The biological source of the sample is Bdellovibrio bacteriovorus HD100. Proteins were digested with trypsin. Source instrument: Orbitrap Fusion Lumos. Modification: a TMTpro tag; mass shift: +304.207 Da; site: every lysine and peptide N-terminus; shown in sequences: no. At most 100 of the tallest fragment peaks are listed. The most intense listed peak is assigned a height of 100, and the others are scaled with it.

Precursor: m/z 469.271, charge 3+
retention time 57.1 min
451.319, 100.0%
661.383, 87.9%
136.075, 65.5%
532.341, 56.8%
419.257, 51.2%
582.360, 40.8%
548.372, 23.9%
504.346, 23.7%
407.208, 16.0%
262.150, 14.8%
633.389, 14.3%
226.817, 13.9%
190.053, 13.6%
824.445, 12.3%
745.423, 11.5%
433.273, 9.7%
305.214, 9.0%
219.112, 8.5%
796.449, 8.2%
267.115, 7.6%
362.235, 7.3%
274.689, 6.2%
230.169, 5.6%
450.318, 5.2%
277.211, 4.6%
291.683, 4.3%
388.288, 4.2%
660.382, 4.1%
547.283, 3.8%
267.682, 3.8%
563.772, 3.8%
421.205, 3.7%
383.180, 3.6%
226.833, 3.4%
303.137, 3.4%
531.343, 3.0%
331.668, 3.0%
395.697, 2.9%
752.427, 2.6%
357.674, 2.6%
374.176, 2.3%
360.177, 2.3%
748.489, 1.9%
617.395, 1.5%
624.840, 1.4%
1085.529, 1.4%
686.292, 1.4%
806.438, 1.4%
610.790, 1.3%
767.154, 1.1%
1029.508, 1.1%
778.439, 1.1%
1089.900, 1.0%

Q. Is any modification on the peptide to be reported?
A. No, none.

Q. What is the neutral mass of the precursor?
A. The expression (m/z − 1.00728) × 3 evaluates to 1404.791 Da.

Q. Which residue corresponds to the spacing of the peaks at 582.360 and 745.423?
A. The two peaks differ by 163.063; this matches tyrosine (Y), residue mass 163.063.

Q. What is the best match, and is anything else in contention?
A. GGIEYMK
Probability correct: 99%

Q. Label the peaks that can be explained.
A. 136.075 imm(Y), 291.683 y2^2+, 305.214 intact tag, 362.235 b1, 419.257 b2, 451.319 y1, 504.346 a3, 532.341 b3, 582.360 y2, 633.389 a4, 661.383 b4, 745.423 y3, 796.449 a5, 806.438 b5-H2O, 824.445 b5

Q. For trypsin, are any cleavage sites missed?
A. None were missed.

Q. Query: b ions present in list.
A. b1, b2, b3, b4 and b5.

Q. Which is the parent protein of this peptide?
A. Dys protein (dys, Q6MKN9), residues 212 to 218.

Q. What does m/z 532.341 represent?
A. m/z 532.341: b3, the first 3 residues (GGI), charge 1+.